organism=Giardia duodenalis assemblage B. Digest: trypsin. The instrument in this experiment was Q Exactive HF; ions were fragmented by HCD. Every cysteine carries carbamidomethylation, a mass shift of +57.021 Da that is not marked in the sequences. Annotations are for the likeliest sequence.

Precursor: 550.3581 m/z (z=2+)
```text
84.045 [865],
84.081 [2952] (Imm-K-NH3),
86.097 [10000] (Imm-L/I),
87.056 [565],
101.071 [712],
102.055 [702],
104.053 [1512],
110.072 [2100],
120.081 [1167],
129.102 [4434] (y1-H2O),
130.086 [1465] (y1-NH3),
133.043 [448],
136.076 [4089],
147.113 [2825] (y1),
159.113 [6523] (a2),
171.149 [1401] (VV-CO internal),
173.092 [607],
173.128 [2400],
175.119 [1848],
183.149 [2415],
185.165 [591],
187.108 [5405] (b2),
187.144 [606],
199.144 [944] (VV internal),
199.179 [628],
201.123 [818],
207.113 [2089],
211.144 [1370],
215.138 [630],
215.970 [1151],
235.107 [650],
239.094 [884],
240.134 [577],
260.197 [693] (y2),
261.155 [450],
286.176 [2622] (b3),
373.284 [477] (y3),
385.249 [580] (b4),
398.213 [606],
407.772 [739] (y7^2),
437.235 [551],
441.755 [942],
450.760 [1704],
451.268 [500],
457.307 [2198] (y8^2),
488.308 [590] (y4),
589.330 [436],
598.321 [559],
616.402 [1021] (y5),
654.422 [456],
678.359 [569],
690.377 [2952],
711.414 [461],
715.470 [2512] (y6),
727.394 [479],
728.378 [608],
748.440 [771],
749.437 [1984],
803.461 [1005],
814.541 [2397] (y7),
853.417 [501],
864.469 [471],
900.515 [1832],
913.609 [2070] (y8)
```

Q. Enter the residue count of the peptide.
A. Residue count: 10.

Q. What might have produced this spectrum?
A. SVVVVKDILK, 0.99
Probable second peptide in the scan: SLPLTESVVR [z=2] - 175.119 [y1], 201.123 [b2], 589.330 [y5], 690.377 [y6], 728.378 [b7], 803.461 [y7], 900.515 [y8]